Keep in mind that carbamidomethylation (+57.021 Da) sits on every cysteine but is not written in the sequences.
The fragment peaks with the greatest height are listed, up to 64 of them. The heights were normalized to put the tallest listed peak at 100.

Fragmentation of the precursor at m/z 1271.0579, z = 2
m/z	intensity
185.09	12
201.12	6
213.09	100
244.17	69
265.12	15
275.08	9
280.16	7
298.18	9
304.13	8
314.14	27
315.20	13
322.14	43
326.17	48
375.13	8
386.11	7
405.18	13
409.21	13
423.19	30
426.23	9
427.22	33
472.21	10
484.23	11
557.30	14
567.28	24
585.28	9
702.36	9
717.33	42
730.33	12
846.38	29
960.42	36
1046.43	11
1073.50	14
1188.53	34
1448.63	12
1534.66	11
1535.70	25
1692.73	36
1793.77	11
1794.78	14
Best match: TGYTPDITGTSCVDLNECNQAPK
Confidence: 99%
Formula: C104H165N29O41S2
Calculated mass: 2540.1159 Da
Explained intensity: 84%
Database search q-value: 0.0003
Peak identities: 244.17 is y2; 315.20 is y3; 557.30 is y5; 717.33 is y6; 846.38 is y7; 960.42 is y8; 1073.50 is y9; 1188.53 is y10; 1534.66 is y13; 1692.73 is y15; 1793.77 is y16; 322.14 is b3; 423.19 is b4; 298.18 is y3-NH3; 426.23 is y4-NH3; 304.13 is b3-H2O; 405.18 is b4-H2O; 730.33 is b7-H2O; 185.09 is int PD-CO; 213.09 is int PD; 265.12 is int YT; 275.08 is int CN; 314.14 is int TPD; 326.17 is int PDI; 375.13 is int CVD; 427.22 is int TPDI; 585.28 is int PDITGT; 1794.78 is y16 iso1

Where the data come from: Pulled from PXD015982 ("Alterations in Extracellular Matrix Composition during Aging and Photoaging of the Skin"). The biological material was derived from Homo sapiens. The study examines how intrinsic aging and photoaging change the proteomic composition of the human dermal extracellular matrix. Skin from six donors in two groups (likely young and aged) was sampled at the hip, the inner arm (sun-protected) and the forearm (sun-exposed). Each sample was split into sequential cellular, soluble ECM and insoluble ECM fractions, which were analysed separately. Conditions of this sample: material: skin, inner arm (sun-protected). The proteins underwent trypsin digestion. The spectra were recorded on LTQ Orbitrap Velos.